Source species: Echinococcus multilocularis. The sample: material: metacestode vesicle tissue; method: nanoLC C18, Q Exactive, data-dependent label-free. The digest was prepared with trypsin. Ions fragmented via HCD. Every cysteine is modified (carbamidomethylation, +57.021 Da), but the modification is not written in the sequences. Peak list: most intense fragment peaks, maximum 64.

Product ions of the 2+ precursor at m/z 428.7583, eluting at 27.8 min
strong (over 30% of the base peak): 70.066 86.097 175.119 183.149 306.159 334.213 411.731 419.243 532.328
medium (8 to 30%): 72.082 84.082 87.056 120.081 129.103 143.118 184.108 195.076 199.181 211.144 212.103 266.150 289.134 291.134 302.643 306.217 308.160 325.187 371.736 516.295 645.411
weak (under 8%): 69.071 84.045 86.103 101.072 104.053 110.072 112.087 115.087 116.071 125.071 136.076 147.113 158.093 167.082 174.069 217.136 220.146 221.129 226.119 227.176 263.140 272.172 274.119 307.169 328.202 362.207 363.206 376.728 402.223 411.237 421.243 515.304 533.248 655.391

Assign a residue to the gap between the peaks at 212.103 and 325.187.
Gap of 113.084 observed, consistent with residue mass 113.084 for leucine or isoleucine (L/I).

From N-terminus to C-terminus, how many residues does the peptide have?
Residues: 7.

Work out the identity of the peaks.
y1	175.119
y2	306.159
y3	419.243
y4	532.328
y5	645.411
y6++	371.736
b2	212.103
b3	325.187
y1-NH3	158.093
y2-NH3	289.134
y4-NH3	515.304
b2-NH3	195.076
b3-NH3	308.160
b4-NH3	421.243
a1	87.056
a2	184.108
int PI-CO	183.149
int IL-CO	199.181
int PI	211.144
int IL	227.176
P immonium	70.066
L/I immonium	86.097
M immonium	104.053
R-NH3 immonium	112.087

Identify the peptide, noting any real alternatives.
NPILIMR
Confidence: confident, 99%

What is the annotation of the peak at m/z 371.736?
The peak at m/z 371.736 comes from y6++, that is, the last 6 residues (PILIMR), charge 2+.

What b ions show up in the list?
b2 and b3.

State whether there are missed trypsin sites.
None were missed.